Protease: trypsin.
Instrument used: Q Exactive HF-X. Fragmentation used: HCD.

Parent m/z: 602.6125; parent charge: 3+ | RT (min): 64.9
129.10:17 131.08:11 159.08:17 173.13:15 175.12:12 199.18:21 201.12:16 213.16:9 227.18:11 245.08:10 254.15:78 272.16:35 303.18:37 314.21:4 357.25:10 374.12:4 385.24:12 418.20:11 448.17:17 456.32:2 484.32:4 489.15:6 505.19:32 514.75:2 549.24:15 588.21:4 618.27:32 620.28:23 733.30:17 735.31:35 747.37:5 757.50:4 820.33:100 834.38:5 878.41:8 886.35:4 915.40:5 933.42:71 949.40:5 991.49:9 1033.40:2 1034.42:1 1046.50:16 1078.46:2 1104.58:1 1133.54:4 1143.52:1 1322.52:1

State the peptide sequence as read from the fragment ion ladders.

The precursor appears at m/z 602.6125 with charge 3+; its neutral mass is 1804.816 Da.

y series read C-terminus first; origin at water plus a proton (19.018):
y1 175.12: +156.10 = R
y2 303.18: +128.06 = Q
y3 418.20: +115.02 = D
y4 549.24: +131.04 = M
y5 620.28: +71.04 = A
y6 735.31: +115.03 = D
y7 834.38: +99.07 = V
y8 949.40: +115.02 = D
y ion 1322.52: +373.12 = a gap, not read here
What remains between the final y ion and the whole peptide (MH+)? 483.30 = a gap, not read here

b ions, from the N-terminus, starting at a proton (1.007):
b2 159.08: +158.07 = tentatively A + S, or G + T, order unknown
b3 272.16: +113.08 = L/I
b4 385.24: +113.08 = L/I
b5 484.32: +99.08 = V

So far the sequence reads {158.07}LLV{373.12}DVDAMDQR, with masses in place of the unread parts. L is written for L/I.

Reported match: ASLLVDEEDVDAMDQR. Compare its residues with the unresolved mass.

158.07: AS, 158.069 by calculation
373.12: DEE, 373.112 by calculation
Its calculated mass is 1804.815 Da, and the precursor gives 1804.816.

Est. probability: 0.99
Explained peaks:
| m/z | ion |
|---|---|
| 131.08 | a(2) |
| 159.08 | b(2) |
| 175.12 | y(1) |
| 254.15 | b(3)-H2O |
| 272.16 | b(3) |
| 303.18 | y(2) |
| 314.21 | SLL internal |
| 357.25 | a(4) |
| 374.12 | DEE internal |
| 385.24 | b(4) |
| 418.20 | y(3) |
| 484.32 | b(5) |
| 489.15 | DEED internal |
| 549.24 | y(4) |
| 620.28 | y(5) |
| 735.31 | y(6) |
| 834.38 | y(7) |
| 949.40 | y(8) |
| 1322.52 | y(11) |